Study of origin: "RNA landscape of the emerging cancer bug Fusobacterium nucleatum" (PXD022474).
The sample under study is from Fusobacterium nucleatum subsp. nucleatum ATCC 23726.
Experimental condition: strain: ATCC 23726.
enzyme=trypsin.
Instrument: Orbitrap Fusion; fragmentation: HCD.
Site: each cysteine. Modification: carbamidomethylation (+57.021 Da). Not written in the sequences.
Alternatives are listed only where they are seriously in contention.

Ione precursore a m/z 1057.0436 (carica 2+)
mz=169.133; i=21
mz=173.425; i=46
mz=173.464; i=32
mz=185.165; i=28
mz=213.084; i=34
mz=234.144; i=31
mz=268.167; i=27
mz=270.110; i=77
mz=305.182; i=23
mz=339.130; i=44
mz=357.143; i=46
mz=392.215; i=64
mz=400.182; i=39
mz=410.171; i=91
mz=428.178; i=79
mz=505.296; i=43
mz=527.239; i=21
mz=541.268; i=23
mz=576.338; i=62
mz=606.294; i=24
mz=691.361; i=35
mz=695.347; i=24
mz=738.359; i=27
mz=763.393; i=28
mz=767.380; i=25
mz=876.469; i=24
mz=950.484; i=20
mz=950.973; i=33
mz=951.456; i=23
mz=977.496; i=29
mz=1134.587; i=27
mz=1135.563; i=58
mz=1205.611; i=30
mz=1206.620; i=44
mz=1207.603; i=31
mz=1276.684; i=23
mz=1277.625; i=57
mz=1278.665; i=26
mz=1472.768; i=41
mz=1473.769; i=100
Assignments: 234.14 -> y2+ | 305.18 -> y3+ | 392.22 -> y4+ | 505.30 -> y5+ | 576.34 -> y6+ | 691.36 -> y7+ | 977.50 -> y10+ | 1135.56 -> y12+ | 1206.62 -> y13+ | 1277.63 -> y14+ | 1473.77 -> y16+ | 950.97 -> y21++ | 185.17 -> a2+ | 268.17 -> internal APV | 270.11 -> internal PDG | 357.14 -> internal PDGS | 428.18 -> internal PDGSA
Likeliest peptide: IVPDGSAPVAAGTTNAN[Deamidated]AISASK (95%)
Modifications: deamidation on N17 | Chemical formula: C89H149N25O34 | Theoretical neutral mass: 2112.0699 Da | Intensity explained: 54% | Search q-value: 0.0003 | Precursor neutral mass: 2112.073 Da